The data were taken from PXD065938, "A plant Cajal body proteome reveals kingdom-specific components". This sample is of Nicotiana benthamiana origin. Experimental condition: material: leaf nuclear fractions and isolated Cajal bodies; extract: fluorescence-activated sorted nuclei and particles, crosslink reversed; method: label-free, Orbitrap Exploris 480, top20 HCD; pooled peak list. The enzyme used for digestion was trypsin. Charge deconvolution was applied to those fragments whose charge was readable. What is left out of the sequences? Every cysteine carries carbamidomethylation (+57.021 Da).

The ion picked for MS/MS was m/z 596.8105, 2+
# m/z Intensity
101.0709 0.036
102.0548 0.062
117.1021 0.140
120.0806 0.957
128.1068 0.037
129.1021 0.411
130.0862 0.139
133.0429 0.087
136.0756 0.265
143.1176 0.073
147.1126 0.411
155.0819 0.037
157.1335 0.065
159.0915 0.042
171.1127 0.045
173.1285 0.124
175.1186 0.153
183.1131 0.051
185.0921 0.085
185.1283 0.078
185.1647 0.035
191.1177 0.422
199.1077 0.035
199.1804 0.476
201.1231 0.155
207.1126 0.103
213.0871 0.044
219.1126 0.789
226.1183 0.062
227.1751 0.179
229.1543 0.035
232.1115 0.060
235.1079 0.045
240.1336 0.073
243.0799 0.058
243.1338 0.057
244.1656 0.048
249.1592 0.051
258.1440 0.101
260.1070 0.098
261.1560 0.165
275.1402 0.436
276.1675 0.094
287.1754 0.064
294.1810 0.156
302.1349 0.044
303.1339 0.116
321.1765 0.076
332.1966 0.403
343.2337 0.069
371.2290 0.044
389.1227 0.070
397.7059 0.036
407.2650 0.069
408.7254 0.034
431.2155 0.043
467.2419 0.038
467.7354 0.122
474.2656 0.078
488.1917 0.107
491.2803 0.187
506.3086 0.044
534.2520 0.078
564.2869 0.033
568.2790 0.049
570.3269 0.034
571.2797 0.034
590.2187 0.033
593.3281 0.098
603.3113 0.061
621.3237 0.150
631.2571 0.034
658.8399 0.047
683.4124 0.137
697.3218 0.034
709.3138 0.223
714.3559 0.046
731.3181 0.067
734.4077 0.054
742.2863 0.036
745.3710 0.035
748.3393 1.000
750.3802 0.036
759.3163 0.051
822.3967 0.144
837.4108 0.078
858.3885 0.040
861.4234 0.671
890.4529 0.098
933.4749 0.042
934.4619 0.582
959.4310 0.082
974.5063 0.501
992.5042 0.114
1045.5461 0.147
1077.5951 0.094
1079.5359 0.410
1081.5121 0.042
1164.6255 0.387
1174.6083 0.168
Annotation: y(1) +K = 147.1126; y(2) +N = 261.1560; y(4) +NV = 474.2656; y(6) +CN = 748.3393; y(7) +I = 861.4234; y(7)++ = 431.2155; y(8) +L = 974.5063; y(9) +A = 1045.5461; b(2) +FA = 219.1126; b(3) +L = 332.1966; y(1)-H2O = 129.1021; y(1)-NH3 = 130.0862; y(5)-NH3 = 571.2797; y(6)-NH3 = 731.3181; a(2) = 191.1177; CNN internal = 389.1227; CNNV internal = 488.1917; imm. F = 120.0806; imm. C(cam) = 133.0429
Peptide candidates: {"FALICNNVNK": "very high"}
Theoretical neutral mass: 1191.6070 Da; Precursor mass error: -0.5 ppm; Bonds covered: 7 of 9